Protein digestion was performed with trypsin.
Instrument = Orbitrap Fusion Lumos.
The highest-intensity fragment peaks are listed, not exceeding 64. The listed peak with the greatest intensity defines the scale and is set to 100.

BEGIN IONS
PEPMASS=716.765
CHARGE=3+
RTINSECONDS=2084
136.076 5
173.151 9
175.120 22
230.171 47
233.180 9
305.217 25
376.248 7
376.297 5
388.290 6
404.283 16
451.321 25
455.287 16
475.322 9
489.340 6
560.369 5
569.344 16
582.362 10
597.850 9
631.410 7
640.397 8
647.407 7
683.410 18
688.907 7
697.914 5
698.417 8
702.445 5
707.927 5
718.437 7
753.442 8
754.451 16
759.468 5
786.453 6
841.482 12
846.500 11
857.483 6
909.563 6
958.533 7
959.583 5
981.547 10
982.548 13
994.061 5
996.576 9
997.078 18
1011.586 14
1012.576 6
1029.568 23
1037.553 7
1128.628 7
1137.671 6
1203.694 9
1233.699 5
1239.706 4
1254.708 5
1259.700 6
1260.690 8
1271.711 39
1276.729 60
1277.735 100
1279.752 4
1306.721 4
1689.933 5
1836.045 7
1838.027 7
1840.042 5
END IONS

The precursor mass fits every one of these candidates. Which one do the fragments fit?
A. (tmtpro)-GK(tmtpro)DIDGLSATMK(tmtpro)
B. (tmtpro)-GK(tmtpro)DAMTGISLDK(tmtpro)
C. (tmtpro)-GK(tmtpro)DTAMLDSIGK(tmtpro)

Selected: A, (tmtpro)-GK(tmtpro)DIDGLSATMK(tmtpro). Matching b and y ions: 13 for A, 4 for B and 4 for C.

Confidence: 90%
Peak identities: {"intact tag": 305.217, "y1": 451.321, "y3": 683.410, "y4": 754.451, "b5++": 569.344, "b3++": 455.287, "y7": 1011.586, "y5": 841.482, "y2": 582.362, "b6++": 597.850, "b8++ iso1": 698.417, "b8-H2O++": 688.907, "b3": 909.563, "b5": 1137.671, "b8++": 697.914, "y9": 1239.706}
Likely co-fragmented peptide: (tmtpro)-VATAAAGLAVER, charge 2, m/z 716.93; its peaks: y1 175.120, b2 475.322, b4 647.407, y8 786.453, b7 846.500, y9 857.483, y10 958.533, b8 959.583, y11 1029.568